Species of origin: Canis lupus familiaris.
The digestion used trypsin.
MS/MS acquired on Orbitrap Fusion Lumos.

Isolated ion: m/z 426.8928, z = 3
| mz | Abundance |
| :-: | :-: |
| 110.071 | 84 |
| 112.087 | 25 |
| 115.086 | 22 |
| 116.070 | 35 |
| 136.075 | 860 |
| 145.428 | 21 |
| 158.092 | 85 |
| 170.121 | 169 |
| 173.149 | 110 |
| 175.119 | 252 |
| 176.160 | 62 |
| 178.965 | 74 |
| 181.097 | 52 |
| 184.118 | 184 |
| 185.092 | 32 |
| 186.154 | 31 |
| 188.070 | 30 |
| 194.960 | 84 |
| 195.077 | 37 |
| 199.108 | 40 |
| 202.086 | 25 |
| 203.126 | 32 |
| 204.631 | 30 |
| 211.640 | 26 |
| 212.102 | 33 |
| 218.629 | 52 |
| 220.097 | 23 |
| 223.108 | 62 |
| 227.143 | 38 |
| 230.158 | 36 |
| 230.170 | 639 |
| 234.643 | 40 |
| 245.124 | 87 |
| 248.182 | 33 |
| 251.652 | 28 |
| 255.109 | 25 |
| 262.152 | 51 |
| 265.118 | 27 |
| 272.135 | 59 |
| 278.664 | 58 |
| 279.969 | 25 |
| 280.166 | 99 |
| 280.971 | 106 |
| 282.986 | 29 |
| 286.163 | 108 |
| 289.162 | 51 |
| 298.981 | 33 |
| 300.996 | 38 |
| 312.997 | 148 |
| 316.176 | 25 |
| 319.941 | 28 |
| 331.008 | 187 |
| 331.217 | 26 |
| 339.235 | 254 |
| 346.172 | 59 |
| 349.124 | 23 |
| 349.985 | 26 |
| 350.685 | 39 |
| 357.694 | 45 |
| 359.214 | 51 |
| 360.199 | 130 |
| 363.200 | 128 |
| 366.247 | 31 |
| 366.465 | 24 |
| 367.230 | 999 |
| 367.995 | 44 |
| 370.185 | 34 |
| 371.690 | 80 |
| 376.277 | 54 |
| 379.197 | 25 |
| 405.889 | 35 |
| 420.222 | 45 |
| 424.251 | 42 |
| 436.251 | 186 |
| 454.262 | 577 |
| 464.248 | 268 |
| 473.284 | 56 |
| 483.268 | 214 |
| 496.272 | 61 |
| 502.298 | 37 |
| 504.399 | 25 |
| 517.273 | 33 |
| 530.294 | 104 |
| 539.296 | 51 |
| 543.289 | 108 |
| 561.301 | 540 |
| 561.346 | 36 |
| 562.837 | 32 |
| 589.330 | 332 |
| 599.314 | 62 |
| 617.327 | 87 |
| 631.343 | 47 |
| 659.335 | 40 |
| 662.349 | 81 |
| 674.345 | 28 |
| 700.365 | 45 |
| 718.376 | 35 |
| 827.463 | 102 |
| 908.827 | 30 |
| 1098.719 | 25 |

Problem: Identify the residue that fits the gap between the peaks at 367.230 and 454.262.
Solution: The spacing of 87.032 matches serine (S), whose residue mass is 87.032.

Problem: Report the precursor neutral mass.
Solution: 1277.657 Da = 3 × (m/z − 1.00728).

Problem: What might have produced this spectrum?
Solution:
- (tmt)-HSYTPTTSR [firm]

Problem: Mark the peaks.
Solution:
mz,ion
110.071,immonium H
112.087,immonium R-NH3
136.075,immonium Y
158.092,y1-NH3
175.119,y1
181.097,internal TP-H2O
184.118,b1(2+)
199.108,internal TP
218.629,b2-H2O(2+)
230.170,whole tag
245.124,y2-NH3
262.152,y2
265.118,internal YT
339.235,a1
346.172,y3-NH3
350.685,b4-H2O(2+)
363.200,y3
367.230,b1
436.251,b2-H2O
454.262,b2
464.248,y4
543.289,y5-H2O
561.301,y5
589.330,a3
599.314,b3-H2O
617.327,b3
662.349,y6
700.365,b4-H2O
718.376,b4

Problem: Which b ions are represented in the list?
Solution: b1, b2, b3 and b4.

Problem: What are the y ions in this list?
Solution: y1, y2, y3, y4, y5 and y6.

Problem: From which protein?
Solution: Actin binding LIM protein 1 (ABLIM1, A0A8C0TPP1), residues 480 to 488.

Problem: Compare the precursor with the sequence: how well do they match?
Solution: Against the calculated m/z of 426.8928, the error is -0.1 ppm.